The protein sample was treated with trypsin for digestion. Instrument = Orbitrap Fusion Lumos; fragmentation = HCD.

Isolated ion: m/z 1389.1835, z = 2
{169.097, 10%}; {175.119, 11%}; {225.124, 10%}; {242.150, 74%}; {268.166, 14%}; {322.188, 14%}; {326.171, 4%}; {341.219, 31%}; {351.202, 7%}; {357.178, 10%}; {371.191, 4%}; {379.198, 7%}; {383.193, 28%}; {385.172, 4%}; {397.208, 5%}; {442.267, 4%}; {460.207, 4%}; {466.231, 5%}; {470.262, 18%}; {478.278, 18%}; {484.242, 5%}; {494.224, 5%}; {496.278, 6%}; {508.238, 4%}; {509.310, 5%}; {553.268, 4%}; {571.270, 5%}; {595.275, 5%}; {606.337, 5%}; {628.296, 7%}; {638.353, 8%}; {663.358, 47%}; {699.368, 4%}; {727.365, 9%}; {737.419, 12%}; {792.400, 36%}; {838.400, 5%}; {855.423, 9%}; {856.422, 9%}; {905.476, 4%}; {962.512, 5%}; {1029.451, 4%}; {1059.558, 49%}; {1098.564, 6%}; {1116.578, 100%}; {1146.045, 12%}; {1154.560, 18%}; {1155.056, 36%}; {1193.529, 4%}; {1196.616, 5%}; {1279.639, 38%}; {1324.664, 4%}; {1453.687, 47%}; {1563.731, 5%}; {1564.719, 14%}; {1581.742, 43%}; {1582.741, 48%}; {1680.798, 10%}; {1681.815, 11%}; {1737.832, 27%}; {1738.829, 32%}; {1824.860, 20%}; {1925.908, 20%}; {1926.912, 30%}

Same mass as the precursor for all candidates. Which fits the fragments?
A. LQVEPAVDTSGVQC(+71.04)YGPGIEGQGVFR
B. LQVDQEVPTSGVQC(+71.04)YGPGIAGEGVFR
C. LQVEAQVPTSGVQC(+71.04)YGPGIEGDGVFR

Choice A (LQVEPAVDTSGVQC(+71.04)YGPGIEGQGVFR). The matched b and y ions number 25 for A, 9 for B and 7 for C.

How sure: 0.90
Peaks accounted for: 169.097 = internal PA; 175.119 = y1; 225.124 = b2-17; 242.150 = b2; 268.166 = internal PAV; 322.188 = y2; 326.171 = internal VEP; 341.219 = b3; 357.178 = internal QVE; 383.193 = internal PAVD; 397.208 = internal VEPA; 442.267 = a4; 470.262 = b4; 478.278 = y4; 484.242 = internal PAVDT; 571.270 = internal PAVDTS; 606.337 = y5; 638.353 = b6; 663.358 = y6; 737.419 = b7; 792.400 = y7; 905.476 = y8; 962.512 = y9; 1059.558 = y10; 1098.564 = y11-18; 1116.578 = y11; 1146.045 = y22-17^2; 1154.560 = y22^2; 1155.056 = y22^2 13C; 1196.616 = b12; 1279.639 = y12; 1324.664 = b13; 1453.687 = y13; 1563.731 = y14-18; 1564.719 = y14-17; 1581.742 = y14; 1582.741 = y14 13C; 1680.798 = y15; 1681.815 = y15 13C; 1737.832 = y16; 1738.829 = y16 13C; 1824.860 = y17; 1925.908 = y18; 1926.912 = y18 13C